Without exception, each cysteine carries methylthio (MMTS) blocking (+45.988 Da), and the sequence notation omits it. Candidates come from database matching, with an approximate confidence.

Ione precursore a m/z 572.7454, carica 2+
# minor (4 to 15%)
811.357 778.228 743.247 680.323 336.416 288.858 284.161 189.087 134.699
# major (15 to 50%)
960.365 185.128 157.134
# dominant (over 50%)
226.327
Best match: LACMEEFQK
Probability: 90%
Other possibilities: none in contention
Modifications: only the fixed ones; Molecular formula: C48H77N11O15S3; Theoretical neutral mass: 1143.4763 Da; Explained intensity: 38%; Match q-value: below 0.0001; Protein: Cytoskeleton-associated protein 5 (CKAP5, Q14008); Position in protein: 617-625; Taxon: Homo sapiens; Neutral mass: 1143.476 Da
Fragment matches: 157.13 a2; 185.13 b2; 680.32 y5; 811.36 y6; 960.37 y7

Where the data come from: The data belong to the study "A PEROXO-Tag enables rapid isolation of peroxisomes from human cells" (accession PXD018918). This one is from Homo sapiens. Conditions of this sample: strain: HEK293T; material: whole-cell lysate; extract: none (whole-cell digest); pool: Control-PEROXO and HA-PEROXO cells combined, high pH fractionated. The digesting enzyme was trypsin. The data come from Q Exactive HF-X.